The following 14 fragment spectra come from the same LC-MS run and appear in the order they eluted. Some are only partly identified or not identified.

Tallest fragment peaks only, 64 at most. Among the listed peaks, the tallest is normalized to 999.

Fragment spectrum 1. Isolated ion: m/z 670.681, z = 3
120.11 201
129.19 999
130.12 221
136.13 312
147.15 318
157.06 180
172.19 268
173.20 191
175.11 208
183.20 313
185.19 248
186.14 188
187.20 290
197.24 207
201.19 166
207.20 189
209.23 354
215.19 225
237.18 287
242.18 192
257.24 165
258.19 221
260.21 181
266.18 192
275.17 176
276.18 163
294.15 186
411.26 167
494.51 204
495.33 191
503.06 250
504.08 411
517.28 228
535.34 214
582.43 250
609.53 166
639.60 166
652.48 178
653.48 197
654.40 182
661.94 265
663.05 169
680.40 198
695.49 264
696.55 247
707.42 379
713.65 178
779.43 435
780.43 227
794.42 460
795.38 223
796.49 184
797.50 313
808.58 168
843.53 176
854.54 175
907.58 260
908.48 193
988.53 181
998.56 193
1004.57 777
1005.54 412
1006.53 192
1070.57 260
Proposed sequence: H[Carbamidomethyl]VPGSPFKVPISPSSDSSK, very weak, 35% or [Carbamidomethyl]-HVPGSPFKVPISPSSDSSK, very weak, 35%
The doubt is over which residue is modified.
Observed mass: 2009.021 Da
Matched peaks, taking the likeliest candidate:
120.11: imm F
129.19: y1-18
147.15: y1
266.18: a2
294.15: b2
503.06: y10^2+
504.08: b9^2+
517.28: b5-18
535.34: b5
652.48: b12^2+
707.42: y7
779.43: b7
780.43: b7 isotope
794.42: y8
795.38: y8 isotope
907.58: b8 or y9
1004.57: y10
1005.54: y10 isotope

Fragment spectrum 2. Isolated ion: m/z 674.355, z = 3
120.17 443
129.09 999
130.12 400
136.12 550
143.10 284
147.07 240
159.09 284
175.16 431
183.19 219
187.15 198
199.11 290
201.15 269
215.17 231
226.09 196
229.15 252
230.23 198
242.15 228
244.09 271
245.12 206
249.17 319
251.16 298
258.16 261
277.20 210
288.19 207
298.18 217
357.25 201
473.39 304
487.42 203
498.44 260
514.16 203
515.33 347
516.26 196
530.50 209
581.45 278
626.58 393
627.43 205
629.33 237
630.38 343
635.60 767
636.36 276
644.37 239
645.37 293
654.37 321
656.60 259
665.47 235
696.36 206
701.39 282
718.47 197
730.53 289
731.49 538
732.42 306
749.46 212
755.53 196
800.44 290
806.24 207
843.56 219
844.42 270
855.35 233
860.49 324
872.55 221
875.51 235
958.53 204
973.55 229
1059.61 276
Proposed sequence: no confident match
Observed mass: 2020.043 Da

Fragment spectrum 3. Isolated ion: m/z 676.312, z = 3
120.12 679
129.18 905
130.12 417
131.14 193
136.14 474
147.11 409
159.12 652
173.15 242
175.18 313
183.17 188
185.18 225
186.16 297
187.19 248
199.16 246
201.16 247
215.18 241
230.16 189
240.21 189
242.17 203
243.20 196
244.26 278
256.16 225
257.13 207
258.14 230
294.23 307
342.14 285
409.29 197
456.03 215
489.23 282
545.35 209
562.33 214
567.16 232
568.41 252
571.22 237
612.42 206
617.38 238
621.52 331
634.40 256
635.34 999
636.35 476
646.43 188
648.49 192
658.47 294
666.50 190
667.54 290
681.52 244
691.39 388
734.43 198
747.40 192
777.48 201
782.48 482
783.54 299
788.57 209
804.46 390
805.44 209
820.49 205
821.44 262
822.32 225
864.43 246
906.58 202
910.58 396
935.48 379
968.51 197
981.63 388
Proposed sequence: [Carbamidomethyl]-TC[Carbamidomethyl]DKEIPGTWFPEDFK, moderate, 75%
Observed mass: 2025.914 Da
Matched peaks:
120.12: imm F
129.18: y1-18
147.11: y1
294.23: y2
409.29: y3
562.33: b4
612.42: y10^2+
617.38: y5-18
635.34: y5
636.35: y5 isotope
691.39: b5
782.48: y6
783.54: y6 isotope
804.46: b6
805.44: b6 isotope
968.51: y7

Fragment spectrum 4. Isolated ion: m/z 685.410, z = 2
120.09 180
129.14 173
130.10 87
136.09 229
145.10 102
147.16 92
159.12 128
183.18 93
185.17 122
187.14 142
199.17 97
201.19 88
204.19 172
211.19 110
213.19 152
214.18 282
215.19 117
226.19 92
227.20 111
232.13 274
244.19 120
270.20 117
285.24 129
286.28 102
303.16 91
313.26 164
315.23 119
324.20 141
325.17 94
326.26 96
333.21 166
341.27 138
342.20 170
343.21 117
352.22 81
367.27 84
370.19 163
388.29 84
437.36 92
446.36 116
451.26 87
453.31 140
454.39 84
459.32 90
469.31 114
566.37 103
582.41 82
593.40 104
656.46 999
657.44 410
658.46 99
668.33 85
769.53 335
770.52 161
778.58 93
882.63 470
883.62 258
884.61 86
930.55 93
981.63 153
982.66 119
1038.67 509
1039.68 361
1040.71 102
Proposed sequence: SGSVGVLLPLIEGK as its M+1 isotope, very strong, 99%
Modifications: none
Molecular formula: C62H109N15O19
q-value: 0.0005
Protein: 4-coumarate--CoA ligase (A0A913YB60)
Taxon: Exaiptasia diaphana
Observed mass: 1368.805 Da (M+1 peak)
Matched peaks:
129.14: y1-18
145.10: b2
147.16: y1
187.14: y2-17
204.19: y2
214.18: b3-18
232.13: b3
303.16: a4
313.26: b4-18
315.23: y3-18
333.21: y3
370.19: b5-18
388.29: b5
446.36: y4
459.32: a6
469.31: b6-18
582.41: b7-18
656.46: y6
657.44: y6 isotope
769.53: y7
770.52: y7 isotope
882.63: y8
883.62: y8 isotope
981.63: y9
982.66: y9 isotope
1038.67: y10
1039.68: y10 isotope

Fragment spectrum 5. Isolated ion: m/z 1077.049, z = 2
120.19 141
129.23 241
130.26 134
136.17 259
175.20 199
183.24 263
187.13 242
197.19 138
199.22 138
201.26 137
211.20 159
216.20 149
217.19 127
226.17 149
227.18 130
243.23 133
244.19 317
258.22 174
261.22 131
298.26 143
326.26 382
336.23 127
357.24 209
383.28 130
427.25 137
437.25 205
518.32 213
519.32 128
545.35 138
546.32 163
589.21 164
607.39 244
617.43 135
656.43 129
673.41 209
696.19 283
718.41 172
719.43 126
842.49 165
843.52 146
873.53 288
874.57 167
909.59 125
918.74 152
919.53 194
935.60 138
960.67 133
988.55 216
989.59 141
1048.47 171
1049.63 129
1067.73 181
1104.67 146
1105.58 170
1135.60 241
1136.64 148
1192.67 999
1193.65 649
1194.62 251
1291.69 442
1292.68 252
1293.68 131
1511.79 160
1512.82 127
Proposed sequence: LTTPLDGYVGFDTVQEQIR as its M+1 isotope, very strong, 99%
Modifications: none
Molecular formula: C96H150N24O32
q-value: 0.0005
Protein: Septin (A0A913Y2N6)
Taxon: Exaiptasia diaphana
Observed mass: 2152.083 Da (M+1 peak)
Matched peaks:
120.19: imm F
136.17: imm Y
175.20: y1
187.13: a2
197.19: b2-18
298.26: b3-18
545.35: y4
656.43: y5-17
673.41: y5
873.53: y7
874.57: y7 isotope
960.67: b9 or y17-18^2+
988.55: y8
989.59: y8 isotope
1067.73: precursor-18^2+
1135.60: y9
1136.64: y9 isotope
1192.67: y10
1193.65: y10 isotope
1291.69: y11
1292.68: y11 isotope
1511.79: y13
1512.82: y13 isotope

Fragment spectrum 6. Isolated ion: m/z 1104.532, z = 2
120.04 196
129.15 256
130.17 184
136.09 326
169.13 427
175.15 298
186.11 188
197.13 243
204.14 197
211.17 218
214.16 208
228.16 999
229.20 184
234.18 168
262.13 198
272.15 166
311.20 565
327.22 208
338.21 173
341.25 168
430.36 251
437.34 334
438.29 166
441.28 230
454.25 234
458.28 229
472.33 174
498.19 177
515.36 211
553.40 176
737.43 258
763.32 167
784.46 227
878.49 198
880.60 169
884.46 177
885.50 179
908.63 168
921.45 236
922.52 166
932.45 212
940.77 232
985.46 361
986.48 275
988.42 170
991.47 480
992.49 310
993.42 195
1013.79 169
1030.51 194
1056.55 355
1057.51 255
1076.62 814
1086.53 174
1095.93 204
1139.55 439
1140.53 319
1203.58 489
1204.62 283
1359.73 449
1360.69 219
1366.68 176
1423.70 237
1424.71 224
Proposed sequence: LNVPVNFGYFATM[Oxidation]NADVYR as its M+1 isotope, very strong, 99%
Modifications: oxidation on M13
Molecular formula: C101H147N25O29S
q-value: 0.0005
Protein: Alanine--glyoxylate aminotransferase 2, mitochondrial (A0A913XKH8)
Taxon: Exaiptasia diaphana
Observed mass: 2207.049 Da (M+1 peak)
Matched peaks:
120.04: imm F
136.09: imm Y
175.15: y1
211.17: b2-17
228.16: b2
327.22: b3
338.21: y2
437.34: y3
737.43: y6
784.46: b7
884.46: y7
985.46: y8
986.48: y8 isotope
1056.55: y9
1057.51: y9 isotope
1203.58: y10
1366.68: y11
1423.70: y12
1424.71: y12 isotope

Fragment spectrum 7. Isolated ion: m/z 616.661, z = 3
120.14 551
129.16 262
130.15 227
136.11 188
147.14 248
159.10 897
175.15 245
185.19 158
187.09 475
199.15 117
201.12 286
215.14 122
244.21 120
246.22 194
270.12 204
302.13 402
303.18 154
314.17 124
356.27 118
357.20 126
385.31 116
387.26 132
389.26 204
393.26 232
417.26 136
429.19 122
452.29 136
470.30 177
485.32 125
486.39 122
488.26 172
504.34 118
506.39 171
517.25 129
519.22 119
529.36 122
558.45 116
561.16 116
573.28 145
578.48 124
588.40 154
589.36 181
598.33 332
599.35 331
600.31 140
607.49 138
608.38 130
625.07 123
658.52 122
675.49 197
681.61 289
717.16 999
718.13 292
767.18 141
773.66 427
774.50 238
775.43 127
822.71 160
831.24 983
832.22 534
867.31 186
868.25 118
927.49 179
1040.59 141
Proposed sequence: DADIALRDGVEWLFVK as its M+1 isotope, very strong, 99%
Modifications: none
Molecular formula: C85H131N21O25
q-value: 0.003
Protein: 5'-nucleotidase (A0A913XWT0)
Taxon: Exaiptasia diaphana
Observed mass: 1846.961 Da (M+1 peak)
Matched peaks:
120.14: imm F
129.16: y1-18
147.14: y1
159.10: imm W
187.09: b2
246.22: y2
302.13: b3
393.26: y3
417.26: y10^3+
506.39: y4
578.48: b11^2+
625.07: y10^2+
681.61: y11^2+
717.16: y12^2+
773.66: y13^2+
831.24: y14^2+
927.49: b9

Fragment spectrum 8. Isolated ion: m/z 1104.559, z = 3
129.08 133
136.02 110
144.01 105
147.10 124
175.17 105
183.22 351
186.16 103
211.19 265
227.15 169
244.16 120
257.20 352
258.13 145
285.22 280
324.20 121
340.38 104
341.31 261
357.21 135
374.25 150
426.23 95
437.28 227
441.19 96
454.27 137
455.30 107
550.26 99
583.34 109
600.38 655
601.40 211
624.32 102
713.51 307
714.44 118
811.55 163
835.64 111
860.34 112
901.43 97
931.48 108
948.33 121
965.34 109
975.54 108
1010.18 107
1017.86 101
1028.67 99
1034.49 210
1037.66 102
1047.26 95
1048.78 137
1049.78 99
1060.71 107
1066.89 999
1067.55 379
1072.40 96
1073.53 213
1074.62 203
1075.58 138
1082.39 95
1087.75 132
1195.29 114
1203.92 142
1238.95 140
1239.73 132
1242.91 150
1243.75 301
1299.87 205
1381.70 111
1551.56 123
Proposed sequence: LPPEIGNLASLQEFDISRNDIC[Carbamidomethyl]DIPENIK as its M+1 isotope, moderate, 80% or LPPEIGN[Deamidated]LASLQEFDISRNDIC[Carbamidomethyl]DIPENIK, very weak, 5%
The extra dalton could be deamidation or an isotope peak.
Protein: PDZ domain-containing protein (A0A913YDQ7)
Taxon: Exaiptasia diaphana
Observed mass: 3310.655 Da (M+1 peak)
Matched peaks, taking the likeliest candidate:
129.08: y1-18
147.10: y1
183.22: a2
211.19: b2
357.21: y3-17 or y6^2+
374.25: y3
437.28: b4
550.26: b5
583.34: y5-17
600.38: y5
601.40: y5 isotope
713.51: y6
714.44: y6 isotope
901.43: y15^2+
1034.49: y27^3+
1066.89: y28^3+
1087.75: b11-18
1203.92: y20^2+
1299.87: b23^2+

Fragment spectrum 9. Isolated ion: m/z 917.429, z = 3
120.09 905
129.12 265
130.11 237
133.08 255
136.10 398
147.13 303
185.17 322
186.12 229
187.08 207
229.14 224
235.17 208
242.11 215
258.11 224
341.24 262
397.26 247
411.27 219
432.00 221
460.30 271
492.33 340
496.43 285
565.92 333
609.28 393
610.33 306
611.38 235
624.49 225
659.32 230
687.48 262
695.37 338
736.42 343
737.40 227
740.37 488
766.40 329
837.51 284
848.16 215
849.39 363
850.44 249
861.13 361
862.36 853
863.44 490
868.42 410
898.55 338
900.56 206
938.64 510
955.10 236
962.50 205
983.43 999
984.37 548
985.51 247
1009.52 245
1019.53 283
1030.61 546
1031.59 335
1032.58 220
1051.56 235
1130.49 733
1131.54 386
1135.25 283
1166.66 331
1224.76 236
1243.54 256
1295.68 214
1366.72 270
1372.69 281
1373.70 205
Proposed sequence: [Carbamidomethyl]-HGDNQMQDFLEANYLTEQVEAIK, weak, 50% or H[Carbamidomethyl]GDNQMQDFLEANYLTEQVEAIK, very weak, 20%
The doubt is over which residue is modified.
Observed mass: 2749.265 Da
Matched peaks, taking the likeliest candidate:
120.09: imm F
129.12: y1-18
136.10: imm Y
147.13: y1
460.30: y4
492.33: b8^2+
565.92: b9^2+
609.28: b5
687.48: y6
740.37: b6
861.13: b14^2+
868.42: b7
900.56: y8-17
983.43: b8
984.37: b8 isotope
1030.61: y9
1031.59: y9 isotope
1130.49: b9
1131.54: b9 isotope
1243.54: b10
1372.69: b11
1373.70: b11 isotope

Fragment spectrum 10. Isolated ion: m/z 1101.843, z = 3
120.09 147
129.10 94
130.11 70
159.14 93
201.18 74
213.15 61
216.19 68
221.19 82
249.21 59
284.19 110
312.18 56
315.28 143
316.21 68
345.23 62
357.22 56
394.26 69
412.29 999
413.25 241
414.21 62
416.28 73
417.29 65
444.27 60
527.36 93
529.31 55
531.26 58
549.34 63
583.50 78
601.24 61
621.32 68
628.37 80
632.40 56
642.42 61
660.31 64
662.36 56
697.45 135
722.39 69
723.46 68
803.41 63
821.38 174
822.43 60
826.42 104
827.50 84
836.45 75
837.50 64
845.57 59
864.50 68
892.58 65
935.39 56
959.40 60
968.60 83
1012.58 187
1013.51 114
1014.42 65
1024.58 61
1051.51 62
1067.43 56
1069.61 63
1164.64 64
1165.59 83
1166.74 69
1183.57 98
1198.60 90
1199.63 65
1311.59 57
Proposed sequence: TFEKDTVFTNVAETSDGDFWWEGLDPPAK as its M+1 isotope, very strong, 99%
Modifications: none
Molecular formula: C151H212N34O50
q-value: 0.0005
Observed mass: 3302.507 Da (M+1 peak)
Matched peaks:
120.09: imm F
129.10: y1-18
159.14: imm W
201.18: y2-17
221.19: a2
249.21: b2
315.28: y3
394.26: y4-18
412.29: y4
413.25: y4 isotope
527.36: y5
621.32: b5
697.45: y7
722.39: b6
803.41: b7-18
821.38: b7
822.43: b7 isotope
826.42: y8
968.60: b8
1012.58: y9
1013.51: y9 isotope
1069.61: b9
1165.59: b10-18
1166.74: b10-18 isotope
1183.57: b10
1198.60: y10
1199.63: y10 isotope

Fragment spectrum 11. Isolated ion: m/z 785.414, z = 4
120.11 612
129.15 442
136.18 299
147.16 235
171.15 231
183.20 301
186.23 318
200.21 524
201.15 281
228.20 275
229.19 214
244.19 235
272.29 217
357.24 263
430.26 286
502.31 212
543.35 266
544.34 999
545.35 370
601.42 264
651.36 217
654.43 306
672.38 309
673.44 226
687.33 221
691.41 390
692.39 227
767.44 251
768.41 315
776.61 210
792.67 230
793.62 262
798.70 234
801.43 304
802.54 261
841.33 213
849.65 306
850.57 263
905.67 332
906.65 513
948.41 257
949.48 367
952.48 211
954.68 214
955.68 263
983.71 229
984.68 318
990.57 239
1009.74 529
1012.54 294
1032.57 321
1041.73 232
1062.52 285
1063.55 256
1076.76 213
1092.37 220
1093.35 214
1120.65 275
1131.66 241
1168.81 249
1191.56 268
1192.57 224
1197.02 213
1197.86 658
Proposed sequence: LGDNFAKPLTDGVILC[Carbamidomethyl]H[Carbamidomethyl]VVNNLFPNSVK, moderate, 70%
Observed mass: 3137.627 Da
Matched peaks:
120.11: imm F
129.15: y1-18
147.16: y1
171.15: b2
228.20: y2-18
430.26: y4-17
544.34: y5
545.35: y5 isotope
691.41: y6
692.39: y6 isotope
798.70: y21^3+
849.65: y14^2+
955.68: y16^2+
990.57: y26^3+
1032.57: y9
1041.73: y18^2+
1092.37: y19^2+
1131.66: y10
1197.02: y21^2+

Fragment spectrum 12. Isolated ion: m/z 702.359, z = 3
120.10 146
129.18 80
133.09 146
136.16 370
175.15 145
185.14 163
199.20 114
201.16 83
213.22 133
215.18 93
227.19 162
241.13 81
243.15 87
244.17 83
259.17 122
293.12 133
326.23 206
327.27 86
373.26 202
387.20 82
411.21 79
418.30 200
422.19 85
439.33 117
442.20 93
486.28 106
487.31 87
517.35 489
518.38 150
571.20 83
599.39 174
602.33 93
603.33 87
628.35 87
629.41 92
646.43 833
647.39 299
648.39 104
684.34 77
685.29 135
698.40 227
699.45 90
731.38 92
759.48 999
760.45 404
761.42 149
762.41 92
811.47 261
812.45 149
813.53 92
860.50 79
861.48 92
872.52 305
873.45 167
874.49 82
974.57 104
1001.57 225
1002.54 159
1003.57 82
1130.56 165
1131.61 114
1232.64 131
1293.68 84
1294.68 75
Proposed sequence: VLC[Carbamidomethyl]PEVLYEEIIEVNER as its M+1 isotope, very strong, 99%
Modifications: carbamidomethylation on C3
Molecular formula: C93H150N22O31S
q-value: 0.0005
Protein: 5-oxoprolinase (A0A913YF50)
Taxon: Exaiptasia diaphana
Observed mass: 2104.055 Da (M+1 peak)
Matched peaks:
136.16: imm Y
175.15: y1
185.14: a2
213.22: b2
259.17: y4^2+
373.26: b3
418.30: y3
517.35: y4
518.38: y4 isotope
599.39: b5
628.35: y5-18
646.43: y5
698.40: b6
699.45: b6 isotope
759.48: y6
760.45: y6 isotope
811.47: b7
812.45: b7 isotope
872.52: y7
873.45: y7 isotope
974.57: b8
1001.57: y8
1002.54: y8 isotope
1130.56: y9
1131.61: y9 isotope
1232.64: b10
1293.68: y10
1294.68: y10 isotope

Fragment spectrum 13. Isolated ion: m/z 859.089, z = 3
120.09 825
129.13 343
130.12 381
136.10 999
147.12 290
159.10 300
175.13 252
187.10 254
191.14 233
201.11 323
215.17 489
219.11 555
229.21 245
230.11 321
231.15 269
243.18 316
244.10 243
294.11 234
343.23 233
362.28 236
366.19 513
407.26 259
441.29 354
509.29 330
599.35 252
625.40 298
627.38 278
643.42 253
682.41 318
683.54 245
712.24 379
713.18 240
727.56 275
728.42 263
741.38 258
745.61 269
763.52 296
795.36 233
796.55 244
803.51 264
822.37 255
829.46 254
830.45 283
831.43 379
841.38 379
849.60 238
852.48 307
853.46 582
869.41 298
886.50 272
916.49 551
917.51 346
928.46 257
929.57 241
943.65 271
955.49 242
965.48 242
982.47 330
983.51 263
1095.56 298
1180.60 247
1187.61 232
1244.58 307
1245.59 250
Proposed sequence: ELPIDDEGLLYAGGDVSFFQIM[Oxidation]K as its M+2 isotope, very strong, 99%
Modifications: oxidation on M22
Molecular formula: C117H177N25O38S
Protein: Uncharacterized protein (A0A913X532)
Taxon: Exaiptasia diaphana
Observed mass: 2574.245 Da (M+2 peak)
Matched peaks:
120.09: imm F
129.13: y1-18
130.12: y1-17
136.10: imm Y
147.12: y1
215.17: a2
243.18: b2
294.11: y2
407.26: y3
682.41: y5
796.55: y14^2+
829.46: y6
852.48: precursor-18^3+
869.41: b8
916.49: y7
917.51: y7 isotope
982.47: b9
983.51: b9 isotope
1095.56: b10
1187.61: y10
1244.58: y11
1245.59: y11 isotope

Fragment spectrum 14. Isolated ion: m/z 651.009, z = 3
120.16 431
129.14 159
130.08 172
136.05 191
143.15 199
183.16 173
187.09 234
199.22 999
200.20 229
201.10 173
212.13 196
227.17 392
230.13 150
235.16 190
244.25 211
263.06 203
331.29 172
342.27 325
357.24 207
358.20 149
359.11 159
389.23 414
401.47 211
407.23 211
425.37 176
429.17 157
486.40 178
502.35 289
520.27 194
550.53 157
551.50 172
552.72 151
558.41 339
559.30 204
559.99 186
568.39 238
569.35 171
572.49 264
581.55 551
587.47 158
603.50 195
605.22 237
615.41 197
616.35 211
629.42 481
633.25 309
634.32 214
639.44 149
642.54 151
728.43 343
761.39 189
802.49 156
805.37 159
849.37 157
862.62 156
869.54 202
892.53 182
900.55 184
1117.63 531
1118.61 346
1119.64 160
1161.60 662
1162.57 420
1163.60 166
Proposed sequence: no reliable match
Observed mass: 1950.005 Da

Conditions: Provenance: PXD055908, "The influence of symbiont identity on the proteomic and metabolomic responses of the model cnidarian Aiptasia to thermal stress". In terms of species, the sample is from Exaiptasia diaphana. The sample: material: host tissue fraction (symbionts removed). Proteins were cut into peptides with trypsin. Instrument: Orbitrap Fusion Lumos, HCD. Expect fragment mass errors of up to 0.5 m/z.